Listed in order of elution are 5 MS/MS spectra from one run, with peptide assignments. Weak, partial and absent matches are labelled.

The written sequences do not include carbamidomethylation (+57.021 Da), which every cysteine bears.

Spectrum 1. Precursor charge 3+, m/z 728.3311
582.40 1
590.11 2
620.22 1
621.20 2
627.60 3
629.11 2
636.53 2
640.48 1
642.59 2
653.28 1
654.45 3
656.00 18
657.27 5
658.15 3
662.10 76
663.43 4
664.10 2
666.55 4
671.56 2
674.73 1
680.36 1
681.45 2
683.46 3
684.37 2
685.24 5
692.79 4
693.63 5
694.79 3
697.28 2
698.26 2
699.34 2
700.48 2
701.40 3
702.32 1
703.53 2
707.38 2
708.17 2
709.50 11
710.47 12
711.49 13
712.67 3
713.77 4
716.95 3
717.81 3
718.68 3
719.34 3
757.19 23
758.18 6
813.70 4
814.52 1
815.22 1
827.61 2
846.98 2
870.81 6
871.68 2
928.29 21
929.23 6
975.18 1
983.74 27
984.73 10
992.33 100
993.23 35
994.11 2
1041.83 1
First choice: unidentified

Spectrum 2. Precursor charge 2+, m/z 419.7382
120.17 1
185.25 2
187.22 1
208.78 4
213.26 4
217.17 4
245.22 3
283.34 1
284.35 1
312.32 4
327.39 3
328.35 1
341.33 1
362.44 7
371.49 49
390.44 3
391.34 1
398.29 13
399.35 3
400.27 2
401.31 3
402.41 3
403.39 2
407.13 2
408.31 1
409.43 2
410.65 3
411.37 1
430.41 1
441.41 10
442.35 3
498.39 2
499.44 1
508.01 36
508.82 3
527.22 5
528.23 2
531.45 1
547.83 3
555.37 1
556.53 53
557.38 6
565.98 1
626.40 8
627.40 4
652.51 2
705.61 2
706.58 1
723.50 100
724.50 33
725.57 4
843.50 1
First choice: VLVEGGPAP
Confidence: 99%
Mods: none | Protein: Lymphocyte-specific protein 1 (LSP1, P33241) | Position in protein: 331-339
Assigned peaks: 187.22: y(2) | 213.26: b(2) | 312.32: b(3) | 398.29: y(5) | 399.35: y(5)+i | 441.41: b(4) | 442.35: b(4)+i | 498.39: b(5) | 626.40: y(7) | 627.40: y(7)+i | 652.51: b(7) | 723.50: b(8) | 724.50: b(8)+i

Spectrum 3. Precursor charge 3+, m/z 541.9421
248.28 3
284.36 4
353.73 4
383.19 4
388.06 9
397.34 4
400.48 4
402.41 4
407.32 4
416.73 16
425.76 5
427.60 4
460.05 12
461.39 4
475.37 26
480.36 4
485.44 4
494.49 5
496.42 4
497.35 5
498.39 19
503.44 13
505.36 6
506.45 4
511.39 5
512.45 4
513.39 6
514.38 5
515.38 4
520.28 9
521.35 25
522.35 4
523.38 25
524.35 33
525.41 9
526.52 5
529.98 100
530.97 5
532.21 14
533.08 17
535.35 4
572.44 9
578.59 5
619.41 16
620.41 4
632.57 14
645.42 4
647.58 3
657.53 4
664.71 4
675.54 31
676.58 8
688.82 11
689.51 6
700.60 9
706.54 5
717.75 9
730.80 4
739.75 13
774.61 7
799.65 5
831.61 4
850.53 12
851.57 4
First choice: M(ox)MQLVSSGVENALTK
Confidence: 80%
Alternative assignments: MM(ox)QLVSSGVENALTK, probability 20%
Protein: Perilipin-2 (PLIN2, Q99541) | Position in protein: 168-182
Assigned peaks (first sequence): 248.28: y(2) | 388.06: y(7)(2+) | 397.34: b(7)(2+) | 460.05: y(9)(2+) | 475.37: b(9)(2+) | 503.44: y(10)(2+) | 520.28: b(4) | 619.41: b(5) | 620.41: b(5)+i | 632.57: b(12)(2+) | 675.54: y(6) | 676.58: y(6)+i | 688.82: b(13)(2+) | 706.54: b(6) | 739.75: b(14)(2+) | 774.61: y(7) | 831.61: y(8) | 850.53: b(8) | 851.57: b(8)+i

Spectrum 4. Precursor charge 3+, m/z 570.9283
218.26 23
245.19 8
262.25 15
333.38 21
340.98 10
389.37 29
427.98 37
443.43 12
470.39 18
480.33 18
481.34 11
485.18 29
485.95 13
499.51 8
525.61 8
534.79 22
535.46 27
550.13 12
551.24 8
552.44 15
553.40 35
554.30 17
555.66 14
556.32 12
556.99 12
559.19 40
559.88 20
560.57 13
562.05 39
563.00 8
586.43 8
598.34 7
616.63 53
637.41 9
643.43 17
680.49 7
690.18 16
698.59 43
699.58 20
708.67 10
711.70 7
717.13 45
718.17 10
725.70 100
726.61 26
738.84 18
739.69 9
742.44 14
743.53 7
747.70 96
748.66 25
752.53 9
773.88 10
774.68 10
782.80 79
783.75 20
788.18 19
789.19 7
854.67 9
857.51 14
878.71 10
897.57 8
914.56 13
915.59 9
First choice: M(ox)DSRTFTNVYWM(ox)K
Confidence: 95%
Mods: oxidation on M1 and oxidation on M12 | Protein: Peptide deformylase, mitochondrial (PDF, Q9HBH1) | Position in protein: 228-240
Assigned peaks: 245.19: b(2)-18 | 480.33: y(3) | 485.18: b(8)(2+) | 534.79: b(9)(2+) | 616.63: b(10)(2+) | 643.43: y(4) | 742.44: y(5) | 743.53: y(5)+i | 782.80: b(12)(2+) or y(12)(2+)

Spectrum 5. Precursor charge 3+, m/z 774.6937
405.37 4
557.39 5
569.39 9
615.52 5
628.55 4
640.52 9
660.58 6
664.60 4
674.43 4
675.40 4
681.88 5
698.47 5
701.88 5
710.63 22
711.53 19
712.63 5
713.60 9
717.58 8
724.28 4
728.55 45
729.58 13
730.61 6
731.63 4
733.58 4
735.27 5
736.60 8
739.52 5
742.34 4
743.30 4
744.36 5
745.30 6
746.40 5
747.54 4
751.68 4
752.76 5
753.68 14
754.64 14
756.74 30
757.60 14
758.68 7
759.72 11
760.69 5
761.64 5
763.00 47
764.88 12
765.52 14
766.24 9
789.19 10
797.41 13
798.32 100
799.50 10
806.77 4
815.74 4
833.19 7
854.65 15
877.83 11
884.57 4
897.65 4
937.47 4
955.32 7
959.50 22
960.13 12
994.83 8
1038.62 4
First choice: VASM(ox)PLISSTCDM(ox)VSAAYASTK
Confidence: 99%
Mods: oxidation on M4 and oxidation on M13 | Protein: Perilipin-3 (PLIN3, O60664) | Position in protein: 29-50
Assigned peaks: 405.37: b(4) | 569.39: y(5) | 615.52: b(6) | 640.52: y(6) | 660.58: y(12)(2+) | 711.53: y(7) | 712.63: y(7)+i | 713.60: b(13)(2+) | 728.55: b(7) | 729.58: b(7)+i | 754.64: y(14)(2+) | 763.00: b(14)(2+) | 789.19: y(15)-18(2+) | 798.32: y(15)(2+) | 854.65: y(16)(2+) | 877.83: b(17)(2+) | 884.57: b(9)-18 | 897.65: y(9)

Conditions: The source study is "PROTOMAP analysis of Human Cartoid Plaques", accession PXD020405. The analysed material came from Homo sapiens. 100 µg protein extract separated on 10% SDS-PAGE; each lane cut into 22 bands, in-gel trypsin digestion; label-free LC-MS/MS on LTQ or LTQ Orbitrap Velos. Conditions of this sample: material: carotid atherosclerotic plaque tissue; clinical group: carotid atherosclerosis; method: SDS-PAGE in-gel tryptic digest, label-free LC-MS/MS; fraction: gel band 11. The protease used was trypsin. Ion dissociation was performed by CID. Low-resolution MS/MS; allow 0.5 m/z on fragment masses.